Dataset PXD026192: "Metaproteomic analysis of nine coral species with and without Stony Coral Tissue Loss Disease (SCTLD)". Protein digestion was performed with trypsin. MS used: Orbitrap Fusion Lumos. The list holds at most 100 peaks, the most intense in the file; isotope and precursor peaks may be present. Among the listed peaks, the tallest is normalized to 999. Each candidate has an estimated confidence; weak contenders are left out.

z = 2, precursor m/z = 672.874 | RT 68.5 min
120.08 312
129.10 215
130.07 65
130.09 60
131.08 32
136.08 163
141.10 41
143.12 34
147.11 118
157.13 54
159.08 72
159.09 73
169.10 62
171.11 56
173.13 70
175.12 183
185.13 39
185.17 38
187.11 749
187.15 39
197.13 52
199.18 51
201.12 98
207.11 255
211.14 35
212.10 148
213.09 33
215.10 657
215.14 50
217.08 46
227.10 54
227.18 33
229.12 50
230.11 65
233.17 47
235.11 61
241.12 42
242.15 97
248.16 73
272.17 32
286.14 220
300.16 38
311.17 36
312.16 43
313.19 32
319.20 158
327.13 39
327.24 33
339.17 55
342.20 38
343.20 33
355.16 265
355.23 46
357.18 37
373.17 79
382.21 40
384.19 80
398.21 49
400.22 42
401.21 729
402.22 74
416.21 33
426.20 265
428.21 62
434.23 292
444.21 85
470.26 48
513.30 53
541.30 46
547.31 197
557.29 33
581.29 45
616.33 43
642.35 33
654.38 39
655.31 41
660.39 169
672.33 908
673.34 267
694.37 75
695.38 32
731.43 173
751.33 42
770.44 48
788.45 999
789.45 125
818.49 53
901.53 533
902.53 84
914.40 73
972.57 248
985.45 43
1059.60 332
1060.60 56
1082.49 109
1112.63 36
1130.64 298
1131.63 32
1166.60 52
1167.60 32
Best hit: DVASALGALIN(+0.98)ATK (99%)
Modified residues: deamidation on N11
Formula: C58H101N15O21
Bond coverage: 12 of 13
Observed mass: 1343.733 Da
Fragment annotation: y8 (788.45), a2 (187.11), b2 (215.10), y9 (901.53), y11 (1059.60), y12 (1130.64), y4 (434.23), b4-H2O (355.16), b5-H2O (426.20), y10 (972.57), b3 (286.14), y1-H2O (129.10), y5 (547.31), y7 (731.43), y6 (660.39), y3 (319.20), int(ASA-H2O) (212.10), y8 isotope (789.45), y1 (147.11), int(IN(+0.98)-CO) (201.12), int(ALG) (242.15), b5 (444.21), y9 isotope (902.53), b4 (373.17), y2 (248.16), int(AS) (159.08), int(ASA) (230.11), y1-NH3 (130.09), int(VA) (171.11), y11 isotope (1060.60), int(AL-CO) (157.13), int(LI-CO) (199.18), int(IN(+0.98)) (229.12), y8-H2O (770.44), int(LGAL) (355.23), int(AL) (185.13), int(LIN(+0.98)) (342.20), int(IN(+0.98)A) (300.16), y12-H2O (1112.63), int(VA-CO) (143.12), int(ASAL) (343.20), b6 (557.29), int(LI) (227.18), y4-H2O (416.21), y12 isotope (1131.63), int(AS-CO) (131.08), int(ALGA) (313.19)